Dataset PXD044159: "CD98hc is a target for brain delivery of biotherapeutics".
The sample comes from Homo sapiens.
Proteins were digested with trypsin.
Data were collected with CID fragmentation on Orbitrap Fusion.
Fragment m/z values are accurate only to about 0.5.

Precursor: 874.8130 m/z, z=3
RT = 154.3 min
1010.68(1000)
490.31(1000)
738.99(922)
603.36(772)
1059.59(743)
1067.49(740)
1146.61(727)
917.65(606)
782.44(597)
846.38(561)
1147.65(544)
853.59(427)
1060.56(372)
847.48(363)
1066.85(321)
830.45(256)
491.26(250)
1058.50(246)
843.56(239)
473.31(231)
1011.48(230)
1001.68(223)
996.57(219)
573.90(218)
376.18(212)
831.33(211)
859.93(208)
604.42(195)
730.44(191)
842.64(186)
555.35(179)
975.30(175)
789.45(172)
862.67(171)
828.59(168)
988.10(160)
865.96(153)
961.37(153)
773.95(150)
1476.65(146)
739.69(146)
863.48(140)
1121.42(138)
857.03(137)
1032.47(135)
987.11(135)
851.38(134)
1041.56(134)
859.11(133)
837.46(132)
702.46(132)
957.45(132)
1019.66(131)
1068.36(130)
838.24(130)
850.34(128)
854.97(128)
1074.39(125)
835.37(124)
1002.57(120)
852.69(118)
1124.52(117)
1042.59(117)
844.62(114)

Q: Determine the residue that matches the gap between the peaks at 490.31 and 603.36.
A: That is a gap of 113.05, so it matches leucine or isoleucine (L/I) (residue mass 113.08).

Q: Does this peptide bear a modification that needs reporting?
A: Yes. What should be reported: a TMT 6/10/11-plex tag on the N-terminus, oxidation on M12 and a TMT 6/10/11-plex tag on K18.

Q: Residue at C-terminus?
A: Lysine, symbol K.

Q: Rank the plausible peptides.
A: (+229.16)-VLLFQTQSPEEM(+15.99)QGWINK(+229.16) [probable]

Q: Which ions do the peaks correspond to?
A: 376.18 = y1 | 490.31 = y2 | 603.36 = y3 | 789.45 = y4 | 1121.42 = y7 | 1476.65 = y10 | 738.99 = y10++ | 782.44 = y11++ | 961.37 = y14++ | 555.35 = b3 | 702.46 = b4 | 830.45 = b5 | 1059.59 = b7 | 1146.61 = b8 | 917.65 = b14++ | 1010.68 = b15++ | 1067.49 = b16++ | 1124.52 = b17++ | 957.45 = y6-NH3 | 837.46 = y12-H2O++ | 1041.56 = b7-H2O | 1001.68 = b15-H2O++ | 846.38 = y5 or y12++ | 491.26 = y2 isotope | 604.42 = y3 isotope | 1060.56 = b7 isotope

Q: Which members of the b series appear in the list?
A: b3, b4, b5, b7, b8, b14, b15, b16 and b17.

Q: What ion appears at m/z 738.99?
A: m/z 738.99 is y10++: the last 10 residues (PEEMQGWINK), charge 2+.